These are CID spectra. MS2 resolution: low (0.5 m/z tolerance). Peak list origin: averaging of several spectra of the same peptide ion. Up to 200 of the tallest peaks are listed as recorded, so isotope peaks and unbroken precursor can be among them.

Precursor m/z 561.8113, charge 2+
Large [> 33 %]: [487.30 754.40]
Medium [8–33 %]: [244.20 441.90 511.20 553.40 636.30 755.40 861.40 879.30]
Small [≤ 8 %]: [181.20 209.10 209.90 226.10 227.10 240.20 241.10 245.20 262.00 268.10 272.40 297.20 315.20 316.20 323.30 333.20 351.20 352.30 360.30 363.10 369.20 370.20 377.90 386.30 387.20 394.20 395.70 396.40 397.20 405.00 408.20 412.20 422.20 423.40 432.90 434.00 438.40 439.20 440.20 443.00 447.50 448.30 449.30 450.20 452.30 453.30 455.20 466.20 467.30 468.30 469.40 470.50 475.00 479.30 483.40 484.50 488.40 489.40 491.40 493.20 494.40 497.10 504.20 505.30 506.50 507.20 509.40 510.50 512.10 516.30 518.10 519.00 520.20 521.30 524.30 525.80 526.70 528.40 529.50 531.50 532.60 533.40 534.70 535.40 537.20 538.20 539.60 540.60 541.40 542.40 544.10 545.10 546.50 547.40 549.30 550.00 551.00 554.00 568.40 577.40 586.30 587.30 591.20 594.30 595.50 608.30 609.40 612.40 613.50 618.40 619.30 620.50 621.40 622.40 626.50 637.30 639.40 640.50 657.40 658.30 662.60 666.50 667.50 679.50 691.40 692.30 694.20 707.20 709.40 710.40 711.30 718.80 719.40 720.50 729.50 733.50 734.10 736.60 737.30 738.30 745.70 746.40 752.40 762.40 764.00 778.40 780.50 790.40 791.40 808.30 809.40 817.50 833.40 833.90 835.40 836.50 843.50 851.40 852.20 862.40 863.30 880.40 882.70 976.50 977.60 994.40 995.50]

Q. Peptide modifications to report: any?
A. The answer is yes: cyclisation to pyroglutamate on E1.

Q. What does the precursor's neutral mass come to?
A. 1121.608 Da. Working: subtract the proton mass 1.00728 from the m/z, then multiply by 2.

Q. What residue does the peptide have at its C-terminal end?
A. Lysine [K].

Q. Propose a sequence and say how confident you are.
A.
#1 E[Glu->pyro-Glu]EKPAVTAAPK: near certain

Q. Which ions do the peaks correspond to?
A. 226.10 y2-H2O | 244.20 y2 | 315.20 y3 | 351.20 b3-H2O | 352.30 b3-H2O isotope | 386.30 y4 | 387.20 y4 isotope | 441.90 y9 2+ | 466.20 b4 | 467.30 b4 isotope | 487.30 y5 | 488.40 y5 isotope | 537.20 b5 | 538.20 b5 isotope | 586.30 y6 | 587.30 y6 isotope | 608.30 a6 | 636.30 b6 | 637.30 b6 isotope | 639.40 y7-H2O | 640.50 y7-H2O isotope | 657.40 y7 | 658.30 y7 isotope | 719.40 b7-H2O | 720.50 b7-H2O isotope | 754.40 y8 | 755.40 y8 isotope | 790.40 b8-H2O | 791.40 b8-H2O isotope | 808.30 b8 | 809.40 b8 isotope | 861.40 b9-H2O | 879.30 b9 | 880.40 b9 isotope

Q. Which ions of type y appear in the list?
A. y2, y3, y4, y5, y6, y7, y8 and y9.

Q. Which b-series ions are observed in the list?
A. b4, b5, b6, b8 and b9.